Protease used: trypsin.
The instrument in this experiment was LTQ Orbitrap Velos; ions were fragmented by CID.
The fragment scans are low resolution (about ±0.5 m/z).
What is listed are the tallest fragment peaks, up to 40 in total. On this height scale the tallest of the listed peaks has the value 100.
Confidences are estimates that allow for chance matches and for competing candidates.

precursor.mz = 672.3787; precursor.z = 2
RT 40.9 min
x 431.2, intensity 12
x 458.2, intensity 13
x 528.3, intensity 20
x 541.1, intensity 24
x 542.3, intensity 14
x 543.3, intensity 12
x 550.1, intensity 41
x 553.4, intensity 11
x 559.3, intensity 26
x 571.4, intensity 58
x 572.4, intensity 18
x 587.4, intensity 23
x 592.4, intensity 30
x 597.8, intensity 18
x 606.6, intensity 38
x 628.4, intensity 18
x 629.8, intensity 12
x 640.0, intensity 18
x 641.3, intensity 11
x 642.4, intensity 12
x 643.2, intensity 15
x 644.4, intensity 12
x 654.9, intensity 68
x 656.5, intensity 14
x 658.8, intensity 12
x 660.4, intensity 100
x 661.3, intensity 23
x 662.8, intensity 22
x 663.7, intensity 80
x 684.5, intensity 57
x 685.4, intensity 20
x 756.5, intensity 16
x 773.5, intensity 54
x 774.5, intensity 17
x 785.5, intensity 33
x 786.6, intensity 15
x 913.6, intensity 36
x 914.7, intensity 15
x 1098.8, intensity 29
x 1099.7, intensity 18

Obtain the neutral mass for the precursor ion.
First m/z − 1.00728, then × 2: 1342.743 Da.

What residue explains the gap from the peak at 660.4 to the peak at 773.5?
That is a gap of 113.1, so it matches leucine or isoleucine (L/I) (residue mass 113.1).

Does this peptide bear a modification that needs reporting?
Modifications to report: none.

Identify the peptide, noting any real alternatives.
ISKEILTQGQIN
Probability correct: 0.99
Other possibilities: n/a

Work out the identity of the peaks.
431.2 → y4
458.2 → b4
550.1 → b10^2
553.4 → b5-H2O
559.3 → y5
571.4 → b5
606.6 → b11^2
642.4 → y6-H2O
656.5 → a6
660.4 → y6
661.3 → y6 iso1
663.7 → precursor-H2O^2
684.5 → b6
685.4 → b6 iso1
773.5 → y7
774.5 → y7 iso1
785.5 → b7
786.6 → b7 iso1
913.6 → b8
914.7 → b8 iso1
1098.8 → b10
1099.7 → b10 iso1